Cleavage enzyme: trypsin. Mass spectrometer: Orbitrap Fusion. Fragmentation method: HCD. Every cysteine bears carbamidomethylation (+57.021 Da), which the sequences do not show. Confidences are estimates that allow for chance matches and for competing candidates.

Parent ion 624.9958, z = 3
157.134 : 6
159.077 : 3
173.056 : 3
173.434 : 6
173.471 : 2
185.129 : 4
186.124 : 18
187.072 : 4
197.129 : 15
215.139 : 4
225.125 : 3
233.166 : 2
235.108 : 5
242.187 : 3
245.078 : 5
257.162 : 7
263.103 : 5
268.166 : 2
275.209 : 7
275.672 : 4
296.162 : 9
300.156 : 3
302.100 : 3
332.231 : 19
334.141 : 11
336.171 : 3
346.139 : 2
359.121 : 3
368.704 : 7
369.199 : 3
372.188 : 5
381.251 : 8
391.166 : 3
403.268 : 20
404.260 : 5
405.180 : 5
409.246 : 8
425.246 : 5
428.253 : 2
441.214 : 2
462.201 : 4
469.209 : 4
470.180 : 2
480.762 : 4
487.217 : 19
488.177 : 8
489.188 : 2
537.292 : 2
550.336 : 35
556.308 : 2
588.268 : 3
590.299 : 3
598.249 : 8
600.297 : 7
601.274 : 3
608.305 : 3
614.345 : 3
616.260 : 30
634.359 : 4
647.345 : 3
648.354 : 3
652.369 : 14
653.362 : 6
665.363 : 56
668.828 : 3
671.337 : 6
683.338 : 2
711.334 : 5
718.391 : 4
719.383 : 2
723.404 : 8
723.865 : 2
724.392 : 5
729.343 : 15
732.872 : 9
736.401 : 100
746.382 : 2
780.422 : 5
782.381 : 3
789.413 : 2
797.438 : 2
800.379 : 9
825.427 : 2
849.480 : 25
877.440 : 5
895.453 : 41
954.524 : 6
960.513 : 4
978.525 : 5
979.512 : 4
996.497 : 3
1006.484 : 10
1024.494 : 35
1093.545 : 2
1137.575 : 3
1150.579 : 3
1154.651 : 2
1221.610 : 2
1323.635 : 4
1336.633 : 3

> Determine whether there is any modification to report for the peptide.
Yes, it bears cyclisation to pyroglutamate on the N-terminus.

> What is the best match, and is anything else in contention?
[-17.0265]-QIALKDAGDELADFAGKK
Chance of being right: 0.99
Also possible: none found

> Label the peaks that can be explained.
736.401,y7
665.363,y6
895.453,b9
1024.494,b10
550.336,y5
849.480,y8
403.268,y4
332.231,y3
186.124,internal GK
197.129,a2
652.369,b6
334.141,internal ADF
1006.484,b10-H2O
296.162,b3
732.872,y14++
723.404,b7
409.246,b4
381.251,a4
275.209,y2
257.162,internal AGK
368.704,y7++
157.134,internal IA-CO
978.525,y9
425.246,y8++
780.422,b8
245.078,internal DE
263.103,internal DF
235.108,internal DF-CO
877.440,b9-H2O
405.180,internal ADFA
372.188,internal KDAG
718.391,y7-H2O
1323.635,b13
185.129,internal IA
275.672,y5++
960.513,y9-H2O
480.762,y9-H2O++
187.072,internal DA
634.359,b6-H2O
225.125,b2
359.121,internal DAGD
996.497,a10
1137.575,b11
647.345,y6-H2O
668.828,y13++
302.100,internal GDE
1336.633,y13
300.156,internal LAD
242.187,internal LK
1150.579,y11
173.056,internal GD
159.077,internal DA-CO
719.383,y7-NH3
428.253,internal ALKD
268.166,a3
1093.545,y10
789.413,y15++
723.865,y14-H2O++
1221.610,y12